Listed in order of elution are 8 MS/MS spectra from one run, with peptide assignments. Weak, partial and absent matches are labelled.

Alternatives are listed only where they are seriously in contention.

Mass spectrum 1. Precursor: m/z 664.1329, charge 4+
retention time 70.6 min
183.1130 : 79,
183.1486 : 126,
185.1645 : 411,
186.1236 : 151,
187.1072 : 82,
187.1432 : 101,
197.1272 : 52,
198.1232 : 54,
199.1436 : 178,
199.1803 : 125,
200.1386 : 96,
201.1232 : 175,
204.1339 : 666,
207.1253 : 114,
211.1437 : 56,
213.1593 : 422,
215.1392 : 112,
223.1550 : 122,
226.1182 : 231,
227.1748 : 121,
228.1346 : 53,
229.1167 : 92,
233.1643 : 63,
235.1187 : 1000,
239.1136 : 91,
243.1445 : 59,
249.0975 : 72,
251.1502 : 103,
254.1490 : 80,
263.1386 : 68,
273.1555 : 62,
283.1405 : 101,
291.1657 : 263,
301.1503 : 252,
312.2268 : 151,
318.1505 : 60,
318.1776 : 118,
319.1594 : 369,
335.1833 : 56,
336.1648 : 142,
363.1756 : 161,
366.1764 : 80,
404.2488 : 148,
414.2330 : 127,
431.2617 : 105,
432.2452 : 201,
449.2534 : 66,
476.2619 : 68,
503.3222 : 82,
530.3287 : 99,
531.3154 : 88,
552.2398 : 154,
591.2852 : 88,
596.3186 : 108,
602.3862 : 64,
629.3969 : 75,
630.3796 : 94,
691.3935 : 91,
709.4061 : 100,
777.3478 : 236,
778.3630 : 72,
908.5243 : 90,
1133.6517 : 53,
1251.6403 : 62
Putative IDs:
1. AKPHTIFLPQHIDADLILVVLN[+0.9840]GK, moderate, 75%
Fragment assignments:
183.1130 : 79 (b2-NH3+),
183.1486 : 126 (?),
185.1645 : 411 (?),
186.1236 : 151 (y2-H2O+),
187.1072 : 82 (y2-NH3+),
187.1432 : 101 (?),
197.1272 : 52 (?),
198.1232 : 54 (?),
199.1436 : 178 (?),
199.1803 : 125 (?),
200.1386 : 96 (b2+),
201.1232 : 175 (?),
204.1339 : 666 (y2+),
207.1253 : 114 (?),
211.1437 : 56 (?),
213.1593 : 422 (?),
215.1392 : 112 (?),
223.1550 : 122 (?),
226.1182 : 231 (?),
227.1748 : 121 (?),
228.1346 : 53 (?),
229.1167 : 92 (?),
233.1643 : 63 (?),
235.1187 : 1000 (?),
239.1136 : 91 (?),
243.1445 : 59 (?),
249.0975 : 72 (?),
251.1502 : 103 (?),
254.1490 : 80 (?),
263.1386 : 68 (?),
273.1555 : 62 (?),
283.1405 : 101 (?),
291.1657 : 263 (?),
301.1503 : 252 (y3-H2O+),
312.2268 : 151 (?),
318.1505 : 60 (?),
318.1776 : 118 (?),
319.1594 : 369 (y3+),
335.1833 : 56 (?),
336.1648 : 142 (?),
363.1756 : 161 (?),
366.1764 : 80 (?),
404.2488 : 148 (?),
414.2330 : 127 (y4-H2O+),
431.2617 : 105 (?),
432.2452 : 201 (y4+),
449.2534 : 66 (?),
476.2619 : 68 (?),
503.3222 : 82 (?),
530.3287 : 99 (?),
531.3154 : 88 (y5+),
552.2398 : 154 (?),
591.2852 : 88 (?),
596.3186 : 108 (?),
602.3862 : 64 (?),
629.3969 : 75 (?),
630.3796 : 94 (y6+),
691.3935 : 91 (?),
709.4061 : 100 (?),
777.3478 : 236 (?),
778.3630 : 72 (?),
908.5243 : 90 (b8+),
1133.6517 : 53 (b10+),
1251.6403 : 62 (?)

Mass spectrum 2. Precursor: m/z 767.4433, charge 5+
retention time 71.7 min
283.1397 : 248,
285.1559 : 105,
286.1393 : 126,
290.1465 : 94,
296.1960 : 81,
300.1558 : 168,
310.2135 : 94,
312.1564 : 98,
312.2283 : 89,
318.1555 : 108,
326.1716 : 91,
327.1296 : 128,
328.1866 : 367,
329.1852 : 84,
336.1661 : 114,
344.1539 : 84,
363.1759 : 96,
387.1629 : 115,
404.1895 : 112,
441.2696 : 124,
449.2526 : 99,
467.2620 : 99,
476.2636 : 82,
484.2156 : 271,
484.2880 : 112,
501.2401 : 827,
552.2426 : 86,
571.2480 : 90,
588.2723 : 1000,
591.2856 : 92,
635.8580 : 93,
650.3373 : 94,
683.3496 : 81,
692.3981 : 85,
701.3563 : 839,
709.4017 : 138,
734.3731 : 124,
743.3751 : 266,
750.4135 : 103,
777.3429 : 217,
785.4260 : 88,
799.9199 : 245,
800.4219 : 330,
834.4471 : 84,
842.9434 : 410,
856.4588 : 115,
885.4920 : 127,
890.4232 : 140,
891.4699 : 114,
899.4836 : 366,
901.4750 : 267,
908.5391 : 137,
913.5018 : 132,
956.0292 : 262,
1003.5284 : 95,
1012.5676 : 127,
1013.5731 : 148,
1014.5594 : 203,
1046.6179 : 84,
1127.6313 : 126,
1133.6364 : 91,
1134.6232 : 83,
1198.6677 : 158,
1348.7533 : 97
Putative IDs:
1. AKPHTIFLPQHIDADLILVVLNGKAILTVLSPNDR selected as M+1, high, 90%
2. AKPHTIFLPQHIDADLILVVLN[+0.9840]GKAILTVLSPNDR, very low, 5%
Either deamidation, or the instrument picked a heavier isotope.
Modifications: none
Chemical formula: C176H291N47O48
Bonds covered: 19 of 34
Order not fixed by the main ion series: A1-L8, P9-Q10, D13-A14, V19-K24, D34-R35
Fragment assignments under the best match:
283.1397 : 248 (?),
285.1559 : 105 (internal LNG),
286.1393 : 126 (?),
290.1465 : 94 (y2+),
296.1960 : 81 (?),
300.1558 : 168 (internal IDA),
310.2135 : 94 (?),
312.1564 : 98 (?),
312.2283 : 89 (internal LVV),
318.1555 : 108 (internal PHT-H2O),
326.1716 : 91 (?),
327.1296 : 128 (internal PND),
328.1866 : 367 (?),
329.1852 : 84 (?),
336.1661 : 114 (internal PHT),
344.1539 : 84 (?),
363.1759 : 96 (internal PQH),
387.1629 : 115 (y3-NH3+),
404.1895 : 112 (y3+),
441.2696 : 124 (?),
449.2526 : 99 (internal PHTI),
467.2620 : 99 (?),
476.2636 : 82 (internal LPQH),
484.2156 : 271 (y4-NH3+),
484.2880 : 112 (?),
501.2401 : 827 (y4+),
552.2426 : 86 (?),
571.2480 : 90 (y5-NH3+),
588.2723 : 1000 (y5+),
591.2856 : 92 (internal PQHID),
635.8580 : 93 (b11++),
650.3373 : 94 (?),
683.3496 : 81 (y6-H2O+),
692.3981 : 85 (b12++),
701.3563 : 839 (y6+),
709.4017 : 138 (internal PHTIFL),
734.3731 : 124 (?),
743.3751 : 266 (?),
750.4135 : 103 (?),
777.3429 : 217 (?),
785.4260 : 88 (b14++),
799.9199 : 245 (?),
800.4219 : 330 (y7+),
834.4471 : 84 (b15-NH3++),
842.9434 : 410 (b15++),
856.4588 : 115 (?),
885.4920 : 127 (?),
890.4232 : 140 (?),
891.4699 : 114 (?),
899.4836 : 366 (b16++),
901.4750 : 267 (y8+),
908.5391 : 137 (b8+),
913.5018 : 132 (?),
956.0292 : 262 (b17++),
1003.5284 : 95 (?),
1012.5676 : 127 (b18++),
1013.5731 : 148 (?),
1014.5594 : 203 (y9+),
1046.6179 : 84 (?),
1127.6313 : 126 (y10+),
1133.6364 : 91 (b10+),
1134.6232 : 83 (?),
1198.6677 : 158 (y11+),
1348.7533 : 97 (?)

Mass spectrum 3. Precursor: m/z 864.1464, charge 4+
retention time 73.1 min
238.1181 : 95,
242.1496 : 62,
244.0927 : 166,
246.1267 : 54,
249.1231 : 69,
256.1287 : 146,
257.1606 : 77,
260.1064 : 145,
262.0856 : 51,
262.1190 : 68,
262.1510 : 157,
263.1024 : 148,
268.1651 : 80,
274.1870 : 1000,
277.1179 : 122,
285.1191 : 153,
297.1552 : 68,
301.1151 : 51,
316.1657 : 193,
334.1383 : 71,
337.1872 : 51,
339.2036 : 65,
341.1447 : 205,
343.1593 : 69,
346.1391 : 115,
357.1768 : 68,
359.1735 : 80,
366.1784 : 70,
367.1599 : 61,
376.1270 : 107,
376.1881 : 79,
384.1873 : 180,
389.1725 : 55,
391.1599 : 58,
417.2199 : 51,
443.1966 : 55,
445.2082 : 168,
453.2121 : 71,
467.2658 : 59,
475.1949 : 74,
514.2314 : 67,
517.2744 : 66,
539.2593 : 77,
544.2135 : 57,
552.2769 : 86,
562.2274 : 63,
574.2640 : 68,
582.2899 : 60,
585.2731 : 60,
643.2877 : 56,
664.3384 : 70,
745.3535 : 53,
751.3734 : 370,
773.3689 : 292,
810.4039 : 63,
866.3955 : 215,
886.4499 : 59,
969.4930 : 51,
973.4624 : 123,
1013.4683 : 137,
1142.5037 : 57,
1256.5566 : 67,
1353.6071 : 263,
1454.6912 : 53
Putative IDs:
1. SVSQC[+57.0215]VVPAFESAFDLN[+0.9840]FTPNEFDSFQDVR, moderate, 70%
2. SVSQC[+57.0215]VVPAFESAFDLNFTPNEFDSFQDVR selected as M+1, very low, 20%
Either deamidation, or the instrument picked a heavier isotope.
Fragment assignments under the best match:
238.1181 : 95 (?),
242.1496 : 62 (?),
244.0927 : 166 (internal NE),
246.1267 : 54 (?),
249.1231 : 69 (internal FT),
256.1287 : 146 (b3-H2O+),
257.1606 : 77 (y2-NH3+),
260.1064 : 145 (internal C[+57.0215]V),
262.0856 : 51 (?),
262.1190 : 68 (?),
262.1510 : 157 (?),
263.1024 : 148 (internal FD),
268.1651 : 80 (internal VPA),
274.1870 : 1000 (y2+),
277.1179 : 122 (internal FE),
285.1191 : 153 (?),
297.1552 : 68 (?),
301.1151 : 51 (?),
316.1657 : 193 (internal PAF),
334.1383 : 71 (internal AFD),
337.1872 : 51 (?),
339.2036 : 65 (?),
341.1447 : 205 (internal PNE),
343.1593 : 69 (internal QDV),
346.1391 : 115 (?),
357.1768 : 68 (?),
359.1735 : 80 (internal C[+57.0215]VV),
366.1784 : 70 (?),
367.1599 : 61 (?),
376.1270 : 107 (internal SQC[+57.0215]),
376.1881 : 79 (y6++),
384.1873 : 180 (b4-H2O+),
389.1725 : 55 (?),
391.1599 : 58 (internal NEF),
417.2199 : 51 (?),
443.1966 : 55 (?),
445.2082 : 168 (internal PAFE),
453.2121 : 71 (?),
467.2658 : 59 (?),
475.1949 : 74 (internal VSQC[+57.0215]),
514.2314 : 67 (?),
517.2744 : 66 (y4+),
539.2593 : 77 (?),
544.2135 : 57 (b5-H2O+),
552.2769 : 86 (?),
562.2274 : 63 (b5+),
574.2640 : 68 (?),
582.2899 : 60 (?),
585.2731 : 60 (?),
643.2877 : 56 (b6-H2O+),
664.3384 : 70 (y5+),
745.3535 : 53 (?),
751.3734 : 370 (y6+),
773.3689 : 292 (?),
810.4039 : 63 (?),
866.3955 : 215 (y7+),
886.4499 : 59 (?),
969.4930 : 51 (?),
973.4624 : 123 (?),
1013.4683 : 137 (y8+),
1142.5037 : 57 (y9+),
1256.5566 : 67 (y10+),
1353.6071 : 263 (y11+),
1454.6912 : 53 (?)

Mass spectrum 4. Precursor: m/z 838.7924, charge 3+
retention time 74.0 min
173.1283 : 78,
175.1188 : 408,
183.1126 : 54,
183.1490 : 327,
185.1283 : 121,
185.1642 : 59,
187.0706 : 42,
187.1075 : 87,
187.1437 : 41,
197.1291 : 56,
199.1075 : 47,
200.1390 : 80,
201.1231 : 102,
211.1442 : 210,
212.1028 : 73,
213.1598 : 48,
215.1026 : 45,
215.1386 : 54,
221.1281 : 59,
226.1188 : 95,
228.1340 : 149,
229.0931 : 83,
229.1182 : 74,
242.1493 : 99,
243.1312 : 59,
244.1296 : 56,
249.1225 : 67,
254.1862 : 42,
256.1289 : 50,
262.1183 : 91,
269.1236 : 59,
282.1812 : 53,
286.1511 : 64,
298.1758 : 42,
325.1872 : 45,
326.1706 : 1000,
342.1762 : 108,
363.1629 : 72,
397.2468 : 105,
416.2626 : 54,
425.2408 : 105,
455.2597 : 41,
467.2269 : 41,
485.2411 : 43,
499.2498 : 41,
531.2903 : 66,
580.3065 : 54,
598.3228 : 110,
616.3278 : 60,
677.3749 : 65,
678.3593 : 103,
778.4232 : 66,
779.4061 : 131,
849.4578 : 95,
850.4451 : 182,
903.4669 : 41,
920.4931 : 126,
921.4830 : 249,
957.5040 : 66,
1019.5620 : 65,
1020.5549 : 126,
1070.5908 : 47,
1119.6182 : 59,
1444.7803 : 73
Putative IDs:
1. LAGTSSVINNLPLDVVAATFN[+0.9840]LQR, high, 95%
Modifications: deamidation on N21
Chemical formula: C111H184N30O36
Error: +2.6 ppm
Bonds covered: 14 of 23
Order not fixed by the main ion series: L1-A2, T4-V7, I8-N10, P12-D14, L22-Q23
Fragment assignments:
173.1283 : 78 (?),
175.1188 : 408 (y1+),
183.1126 : 54 (?),
183.1490 : 327 (?),
185.1283 : 121 (b2+),
185.1642 : 59 (?),
187.0706 : 42 (?),
187.1075 : 87 (?),
187.1437 : 41 (?),
197.1291 : 56 (?),
199.1075 : 47 (?),
200.1390 : 80 (?),
201.1231 : 102 (?),
211.1442 : 210 (?),
212.1028 : 73 (?),
213.1598 : 48 (?),
215.1026 : 45 (?),
215.1386 : 54 (?),
221.1281 : 59 (?),
226.1188 : 95 (internal AAT-H2O),
228.1340 : 149 (?),
229.0931 : 83 (?),
229.1182 : 74 (?),
242.1493 : 99 (b3+),
243.1312 : 59 (?),
244.1296 : 56 (internal AAT),
249.1225 : 67 (?),
254.1862 : 42 (?),
256.1289 : 50 (?),
262.1183 : 91 (?),
269.1236 : 59 (?),
282.1812 : 53 (?),
286.1511 : 64 (y2-NH3+),
298.1758 : 42 (?),
325.1872 : 45 (b4-H2O+),
326.1706 : 1000 (internal PLD),
342.1762 : 108 (internal INN),
363.1629 : 72 (?),
397.2468 : 105 (?),
416.2626 : 54 (y3+),
425.2408 : 105 (internal PLDV),
455.2597 : 41 (internal INNL),
467.2269 : 41 (?),
485.2411 : 43 (?),
499.2498 : 41 (b6-H2O+),
531.2903 : 66 (y4+),
580.3065 : 54 (?),
598.3228 : 110 (b7-H2O+),
616.3278 : 60 (b7+),
677.3749 : 65 (?),
678.3593 : 103 (y5+),
778.4232 : 66 (?),
779.4061 : 131 (y6+),
849.4578 : 95 (?),
850.4451 : 182 (y7+),
903.4669 : 41 (y8-H2O+),
920.4931 : 126 (?),
921.4830 : 249 (y8+),
957.5040 : 66 (b10+),
1019.5620 : 65 (?),
1020.5549 : 126 (y9+),
1070.5908 : 47 (b11+),
1119.6182 : 59 (y10+),
1444.7803 : 73 (y13+)

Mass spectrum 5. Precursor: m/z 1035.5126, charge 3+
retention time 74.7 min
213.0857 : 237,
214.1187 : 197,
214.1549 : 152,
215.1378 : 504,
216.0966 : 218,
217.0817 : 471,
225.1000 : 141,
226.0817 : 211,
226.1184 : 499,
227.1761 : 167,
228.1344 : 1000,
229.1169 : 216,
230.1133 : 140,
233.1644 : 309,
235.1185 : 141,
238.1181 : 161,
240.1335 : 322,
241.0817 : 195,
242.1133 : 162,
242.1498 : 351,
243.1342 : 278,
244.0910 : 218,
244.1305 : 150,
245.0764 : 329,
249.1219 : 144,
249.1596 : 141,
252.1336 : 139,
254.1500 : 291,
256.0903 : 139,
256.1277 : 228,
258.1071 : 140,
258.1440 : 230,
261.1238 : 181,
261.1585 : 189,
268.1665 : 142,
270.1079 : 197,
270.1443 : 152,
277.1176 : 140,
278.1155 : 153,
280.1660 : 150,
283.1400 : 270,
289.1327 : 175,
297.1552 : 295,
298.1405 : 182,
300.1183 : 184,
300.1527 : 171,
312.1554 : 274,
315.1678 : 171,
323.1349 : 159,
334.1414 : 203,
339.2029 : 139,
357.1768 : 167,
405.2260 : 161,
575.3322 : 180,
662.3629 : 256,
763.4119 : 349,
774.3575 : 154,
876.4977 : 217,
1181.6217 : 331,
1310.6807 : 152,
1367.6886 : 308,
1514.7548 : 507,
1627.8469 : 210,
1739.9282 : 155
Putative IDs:
1. NLSETTTDDELKQIFGEFGTITSAVVMR selected as M+2, low, 50%
2. NLSETTTDDELKQ[+0.9840]IFGEFGTITSAVVMR selected as M+1, very low, 35%
Either deamidation, or the instrument picked a heavier isotope.
Fragment assignments under the best match:
213.0857 : 237 (?),
214.1187 : 197 (?),
214.1549 : 152 (?),
215.1378 : 504 (?),
216.0966 : 218 (?),
217.0817 : 471 (?),
225.1000 : 141 (?),
226.0817 : 211 (?),
226.1184 : 499 (?),
227.1761 : 167 (?),
228.1344 : 1000 (b2+),
229.1169 : 216 (?),
230.1133 : 140 (?),
233.1644 : 309 (?),
235.1185 : 141 (?),
238.1181 : 161 (?),
240.1335 : 322 (internal SAV-H2O),
241.0817 : 195 (?),
242.1133 : 162 (?),
242.1498 : 351 (?),
243.1342 : 278 (?),
244.0910 : 218 (?),
244.1305 : 150 (?),
245.0764 : 329 (?),
249.1219 : 144 (?),
249.1596 : 141 (?),
252.1336 : 139 (?),
254.1500 : 291 (?),
256.0903 : 139 (?),
256.1277 : 228 (?),
258.1071 : 140 (?),
258.1440 : 230 (internal SAV),
261.1238 : 181 (?),
261.1585 : 189 (?),
268.1665 : 142 (?),
270.1079 : 197 (?),
270.1443 : 152 (?),
277.1176 : 140 (?),
278.1155 : 153 (?),
280.1660 : 150 (?),
283.1400 : 270 (?),
289.1327 : 175 (y2-NH3+),
297.1552 : 295 (b3-H2O+),
298.1405 : 182 (b3-NH3+),
300.1183 : 184 (?),
300.1527 : 171 (?),
312.1554 : 274 (?),
315.1678 : 171 (b3+),
323.1349 : 159 (?),
334.1414 : 203 (internal FGE),
339.2029 : 139 (?),
357.1768 : 167 (?),
405.2260 : 161 (y3+),
575.3322 : 180 (y5+),
662.3629 : 256 (y6+),
763.4119 : 349 (y7+),
774.3575 : 154 (?),
876.4977 : 217 (y8+),
1181.6217 : 331 (y11+),
1310.6807 : 152 (y12+),
1367.6886 : 308 (y13+),
1514.7548 : 507 (y14+),
1627.8469 : 210 (y15+),
1739.9282 : 155 (?)

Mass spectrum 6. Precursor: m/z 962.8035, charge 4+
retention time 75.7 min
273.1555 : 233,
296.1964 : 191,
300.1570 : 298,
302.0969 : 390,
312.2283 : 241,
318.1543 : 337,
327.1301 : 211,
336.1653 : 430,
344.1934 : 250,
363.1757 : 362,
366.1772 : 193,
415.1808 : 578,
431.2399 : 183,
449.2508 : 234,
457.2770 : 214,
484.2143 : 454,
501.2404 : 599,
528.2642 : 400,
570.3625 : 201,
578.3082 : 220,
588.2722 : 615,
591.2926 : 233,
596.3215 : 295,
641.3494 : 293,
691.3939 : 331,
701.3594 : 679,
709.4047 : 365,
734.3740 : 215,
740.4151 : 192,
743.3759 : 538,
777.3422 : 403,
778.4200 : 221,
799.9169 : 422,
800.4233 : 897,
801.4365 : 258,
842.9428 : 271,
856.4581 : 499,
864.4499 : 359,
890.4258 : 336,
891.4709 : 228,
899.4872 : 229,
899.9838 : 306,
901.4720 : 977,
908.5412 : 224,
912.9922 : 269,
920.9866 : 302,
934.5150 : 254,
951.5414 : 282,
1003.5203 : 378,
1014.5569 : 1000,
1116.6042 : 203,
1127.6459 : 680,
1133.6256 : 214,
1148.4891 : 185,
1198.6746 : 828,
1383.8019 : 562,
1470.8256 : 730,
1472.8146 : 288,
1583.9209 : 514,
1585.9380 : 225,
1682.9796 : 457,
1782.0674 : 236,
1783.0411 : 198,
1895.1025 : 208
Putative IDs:
1. AK[+43.0058]PHTIFLPQHIDADLILVVLSGKAILTVLSPNDR, moderate, 75%
2. [+43.0058]-AKPHTIFLPQHIDADLILVVLSGKAILTVLSPNDR, very low, 5%
Localization is not certain.
Fragment assignments under the best match:
273.1555 : 233 (internal SGK),
296.1964 : 191 (?),
300.1570 : 298 (internal IDA),
302.0969 : 390 (internal DAD),
312.2283 : 241 (internal LVV),
318.1543 : 337 (internal PHT-H2O),
327.1301 : 211 (internal PND),
336.1653 : 430 (internal PHT),
344.1934 : 250 (internal SGKA),
363.1757 : 362 (internal PQH),
366.1772 : 193 (internal HID),
415.1808 : 578 (internal IDAD),
431.2399 : 183 (?),
449.2508 : 234 (internal PHTI),
457.2770 : 214 (?),
484.2143 : 454 (y4-NH3+),
501.2404 : 599 (y4+),
528.2642 : 400 (?),
570.3625 : 201 (?),
578.3082 : 220 (b5+),
588.2722 : 615 (y5+),
591.2926 : 233 (internal PQHID),
596.3215 : 295 (internal PHTIF),
641.3494 : 293 (?),
691.3939 : 331 (b6+),
701.3594 : 679 (y6+),
709.4047 : 365 (internal PHTIFL),
734.3740 : 215 (?),
740.4151 : 192 (?),
743.3759 : 538 (?),
777.3422 : 403 (?),
778.4200 : 221 (?),
799.9169 : 422 (?),
800.4233 : 897 (y7+),
801.4365 : 258 (?),
842.9428 : 271 (?),
856.4581 : 499 (?),
864.4499 : 359 (b15++),
890.4258 : 336 (?),
891.4709 : 228 (?),
899.4872 : 229 (?),
899.9838 : 306 (?),
901.4720 : 977 (y8+),
908.5412 : 224 (?),
912.9922 : 269 (?),
920.9866 : 302 (b16++),
934.5150 : 254 (b8-NH3+),
951.5414 : 282 (b8+),
1003.5203 : 378 (?),
1014.5569 : 1000 (y9+),
1116.6042 : 203 (?),
1127.6459 : 680 (y10+),
1133.6256 : 214 (?),
1148.4891 : 185 (?),
1198.6746 : 828 (y11+),
1383.8019 : 562 (y13+),
1470.8256 : 730 (y14+),
1472.8146 : 288 (?),
1583.9209 : 514 (y15+),
1585.9380 : 225 (?),
1682.9796 : 457 (y16+),
1782.0674 : 236 (y17+),
1783.0411 : 198 (?),
1895.1025 : 208 (y18+)

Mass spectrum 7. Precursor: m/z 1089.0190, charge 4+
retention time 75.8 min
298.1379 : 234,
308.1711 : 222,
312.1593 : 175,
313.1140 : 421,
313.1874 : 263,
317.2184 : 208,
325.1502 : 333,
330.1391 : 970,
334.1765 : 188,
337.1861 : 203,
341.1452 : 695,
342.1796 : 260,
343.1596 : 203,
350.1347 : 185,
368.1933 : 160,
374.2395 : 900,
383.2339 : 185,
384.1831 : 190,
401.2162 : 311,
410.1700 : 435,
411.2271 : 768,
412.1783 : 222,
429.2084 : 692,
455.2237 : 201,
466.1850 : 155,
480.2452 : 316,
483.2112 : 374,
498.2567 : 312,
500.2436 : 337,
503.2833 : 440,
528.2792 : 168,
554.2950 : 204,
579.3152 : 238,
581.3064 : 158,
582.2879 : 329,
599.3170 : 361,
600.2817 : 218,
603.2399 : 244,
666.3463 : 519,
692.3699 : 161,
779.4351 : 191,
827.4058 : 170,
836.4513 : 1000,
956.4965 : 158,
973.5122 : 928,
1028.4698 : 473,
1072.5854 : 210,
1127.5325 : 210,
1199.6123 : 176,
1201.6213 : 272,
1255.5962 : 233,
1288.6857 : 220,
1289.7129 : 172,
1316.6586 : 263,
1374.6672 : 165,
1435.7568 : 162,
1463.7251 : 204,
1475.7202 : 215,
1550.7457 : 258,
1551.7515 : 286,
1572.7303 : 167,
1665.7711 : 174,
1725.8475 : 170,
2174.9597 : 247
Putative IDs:
1. AVSQNVVPALESVFFDLNFTPNEFDSFDEVHGLYEGGIK + a sodium ion in place of a proton (+21.982 Da) (site open), low, 40%
Fragment assignments:
298.1379 : 234 (?),
308.1711 : 222 (internal HGL),
312.1593 : 175 (?),
313.1140 : 421 (?),
313.1874 : 263 (internal NVV),
317.2184 : 208 (y3+),
325.1502 : 333 (?),
330.1391 : 970 (internal SQN),
334.1765 : 188 (internal SVF),
337.1861 : 203 (?),
341.1452 : 695 (internal PNE),
342.1796 : 260 (internal QNV),
343.1596 : 203 (internal DLN),
350.1347 : 185 (internal FDS),
368.1933 : 160 (b4-H2O+),
374.2395 : 900 (y4+),
383.2339 : 185 (?),
384.1831 : 190 (?),
401.2162 : 311 (y11+++),
410.1700 : 435 (internal FFD),
411.2271 : 768 (?),
412.1783 : 222 (?),
429.2084 : 692 (internal VSQN),
455.2237 : 201 (?),
466.1850 : 155 (?),
480.2452 : 316 (?),
483.2112 : 374 (b5-NH3+),
498.2567 : 312 (?),
500.2436 : 337 (b5+),
503.2833 : 440 (y5+),
528.2792 : 168 (y10-NH3++),
554.2950 : 204 (?),
579.3152 : 238 (?),
581.3064 : 158 (b6-H2O+),
582.2879 : 329 (b6-NH3+),
599.3170 : 361 (b6+),
600.2817 : 218 (?),
603.2399 : 244 (internal PNEFD),
666.3463 : 519 (y6+),
692.3699 : 161 (?),
779.4351 : 191 (y7+),
827.4058 : 170 (?),
836.4513 : 1000 (y8+),
956.4965 : 158 (y9-NH3+),
973.5122 : 928 (y9+),
1028.4698 : 473 (y18++),
1072.5854 : 210 (y10+),
1127.5325 : 210 (y20++),
1199.6123 : 176 (b12-H2O+),
1201.6213 : 272 (y11+),
1255.5962 : 233 (?),
1288.6857 : 220 (?),
1289.7129 : 172 (?),
1316.6586 : 263 (?),
1374.6672 : 165 (?),
1435.7568 : 162 (?),
1463.7251 : 204 (?),
1475.7202 : 215 (?),
1550.7457 : 258 (y14+),
1551.7515 : 286 (y14+ isotope),
1572.7303 : 167 (?),
1665.7711 : 174 (y15+),
1725.8475 : 170 (b16+),
2174.9597 : 247 (?)

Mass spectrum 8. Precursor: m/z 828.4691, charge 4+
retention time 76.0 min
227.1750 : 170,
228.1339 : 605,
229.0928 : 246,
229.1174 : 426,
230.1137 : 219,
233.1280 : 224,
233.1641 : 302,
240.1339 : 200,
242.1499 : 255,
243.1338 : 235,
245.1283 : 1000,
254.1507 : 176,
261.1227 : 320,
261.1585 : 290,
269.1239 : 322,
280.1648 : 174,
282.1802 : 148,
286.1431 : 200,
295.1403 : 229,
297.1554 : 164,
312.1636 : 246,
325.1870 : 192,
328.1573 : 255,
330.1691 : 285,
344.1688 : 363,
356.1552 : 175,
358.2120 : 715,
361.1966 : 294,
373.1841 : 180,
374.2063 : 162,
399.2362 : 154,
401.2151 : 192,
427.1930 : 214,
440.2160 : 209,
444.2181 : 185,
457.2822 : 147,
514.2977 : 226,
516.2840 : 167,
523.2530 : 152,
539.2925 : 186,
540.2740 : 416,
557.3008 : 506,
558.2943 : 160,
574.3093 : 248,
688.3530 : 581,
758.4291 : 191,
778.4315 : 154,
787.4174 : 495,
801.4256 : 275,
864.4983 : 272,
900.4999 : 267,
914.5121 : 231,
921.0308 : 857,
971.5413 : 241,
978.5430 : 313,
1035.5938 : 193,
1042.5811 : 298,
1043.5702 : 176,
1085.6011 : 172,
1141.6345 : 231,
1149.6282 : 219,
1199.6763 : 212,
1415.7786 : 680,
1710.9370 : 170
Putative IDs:
1. ASK[+43.0058]NLPFLVQTLDIGIRPYVAALVNNVWR, moderate, 65%
2. [+43.0058]-ASKNLPFLVQTLDIGIRPYVAALVNNVWR, very low, 25%
Localization is not certain.
Fragment assignments under the best match:
227.1750 : 170 (?),
228.1339 : 605 (internal NL),
229.0928 : 246 (internal NN),
229.1174 : 426 (internal LD),
230.1137 : 219 (internal QT),
233.1280 : 224 (internal PY-CO),
233.1641 : 302 (internal FL-CO),
240.1339 : 200 (?),
242.1499 : 255 (internal VAA),
243.1338 : 235 (?),
245.1283 : 1000 (internal PF),
254.1507 : 176 (?),
261.1227 : 320 (internal PY),
261.1585 : 290 (internal FL),
269.1239 : 322 (?),
280.1648 : 174 (?),
282.1802 : 148 (?),
286.1431 : 200 (?),
295.1403 : 229 (?),
297.1554 : 164 (?),
312.1636 : 246 (b3-H2O+),
325.1870 : 192 (internal NLP),
328.1573 : 255 (?),
330.1691 : 285 (?),
344.1688 : 363 (y2-NH3+),
356.1552 : 175 (?),
358.2120 : 715 (internal LPF),
361.1966 : 294 (y2+),
373.1841 : 180 (internal SK[+43.0058]N),
374.2063 : 162 (?),
399.2362 : 154 (internal K[+43.0058]NL),
401.2151 : 192 (b7++),
427.1930 : 214 (b4-NH3+),
440.2160 : 209 (?),
444.2181 : 185 (b4+),
457.2822 : 147 (internal PFLV),
514.2977 : 226 (?),
516.2840 : 167 (?),
523.2530 : 152 (?),
539.2925 : 186 (b5-H2O+),
540.2740 : 416 (b5-NH3+),
557.3008 : 506 (b5+),
558.2943 : 160 (?),
574.3093 : 248 (y4+),
688.3530 : 581 (y5+),
758.4291 : 191 (?),
778.4315 : 154 (?),
787.4174 : 495 (y6+),
801.4256 : 275 (b7+),
864.4983 : 272 (y15++),
900.4999 : 267 (y7+),
914.5121 : 231 (b8+),
921.0308 : 857 (y16++),
971.5413 : 241 (y8+),
978.5430 : 313 (y17++),
1035.5938 : 193 (?),
1042.5811 : 298 (y9+),
1043.5702 : 176 (?),
1085.6011 : 172 (b19++),
1141.6345 : 231 (b10+),
1149.6282 : 219 (y20++),
1199.6763 : 212 (?),
1415.7786 : 680 (?),
1710.9370 : 170 (y15-NH3+)

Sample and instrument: The sample was digested using trypsin. The peptide ions were fragmented by HCD.